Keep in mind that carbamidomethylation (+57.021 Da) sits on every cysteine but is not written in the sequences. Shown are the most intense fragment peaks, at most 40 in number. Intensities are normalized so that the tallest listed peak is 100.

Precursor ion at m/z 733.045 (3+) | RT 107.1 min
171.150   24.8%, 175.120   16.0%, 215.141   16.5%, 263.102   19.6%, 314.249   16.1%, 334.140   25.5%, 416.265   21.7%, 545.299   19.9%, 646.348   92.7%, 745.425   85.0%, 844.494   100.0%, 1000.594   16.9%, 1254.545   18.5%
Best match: FDAVQTVAYDSGVVVTELQR (very strong)
Cleavages seen: 10 of 19
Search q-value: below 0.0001
Peak labels: 175.120: y1; 263.102: b2; 334.140: b3; 416.265: y3; 545.299: y4; 646.348: y5; 745.425: y6; 844.494: y7; 1000.594: y9; 1254.545: b12

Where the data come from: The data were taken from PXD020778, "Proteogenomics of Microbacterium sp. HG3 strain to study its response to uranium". Derived from Microbacterium sp. Recorded for this sample: strain: HG3. Protease: trypsin. Spectrometer: Q Exactive HF.